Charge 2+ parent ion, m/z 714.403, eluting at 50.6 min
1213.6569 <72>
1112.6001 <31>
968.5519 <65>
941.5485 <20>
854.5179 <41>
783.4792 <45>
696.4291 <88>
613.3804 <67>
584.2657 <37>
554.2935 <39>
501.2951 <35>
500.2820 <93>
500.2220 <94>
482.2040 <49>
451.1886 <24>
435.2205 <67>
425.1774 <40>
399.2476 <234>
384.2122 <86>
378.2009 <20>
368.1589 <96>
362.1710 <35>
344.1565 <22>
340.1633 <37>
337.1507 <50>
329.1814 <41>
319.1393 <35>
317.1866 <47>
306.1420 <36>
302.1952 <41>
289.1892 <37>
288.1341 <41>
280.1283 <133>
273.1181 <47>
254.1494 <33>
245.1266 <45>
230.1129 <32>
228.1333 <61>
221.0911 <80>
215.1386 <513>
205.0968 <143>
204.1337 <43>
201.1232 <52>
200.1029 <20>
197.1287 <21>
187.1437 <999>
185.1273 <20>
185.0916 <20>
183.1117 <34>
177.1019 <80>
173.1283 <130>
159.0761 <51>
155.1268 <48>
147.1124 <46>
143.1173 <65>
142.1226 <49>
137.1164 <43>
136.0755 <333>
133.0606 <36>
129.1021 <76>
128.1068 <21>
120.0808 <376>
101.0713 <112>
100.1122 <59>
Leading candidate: TITGNSAAVITPFK[Label:13C(6)15N(2)]
Estimated confidence: 99%
Alternative assignments: none close
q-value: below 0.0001
Source protein: Nucleolar and spindle-associated protein 1 (NUSAP1, Q9BXS6)
Neutral mass: 1426.791 Da
Assigned peaks:
ion	m/z
imm. F	120.08
y1-H2O	137.12
y1	155.13
internal-TG	159.08
a2	187.14
b2-H2O	197.13
b2	215.14
internal-SAA	230.11
internal-PF	245.13
internal-TGN	273.12
y2	302.20
internal-SAAV	329.18
internal-NSAA	344.16
y3	399.25
y5	613.38
y7	783.48
y8	854.52
y9	941.55
y11	1112.60
y12	1213.66

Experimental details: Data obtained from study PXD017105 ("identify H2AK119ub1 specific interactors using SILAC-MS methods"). The sample comes from Homo sapiens. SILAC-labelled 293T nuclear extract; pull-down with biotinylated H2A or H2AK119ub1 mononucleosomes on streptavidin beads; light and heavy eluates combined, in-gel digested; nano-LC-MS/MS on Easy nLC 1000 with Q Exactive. Sample conditions: strain: HEK293T; material: nuclear extract pull-down; extract: mononucleosome pull-down, in-gel digest; bait: H2AK119ub1 mononucleosome and unmodified H2A mononucleosome mixed. Digest: trypsin. Fragmentation by HCD; spectra measured on Q Exactive.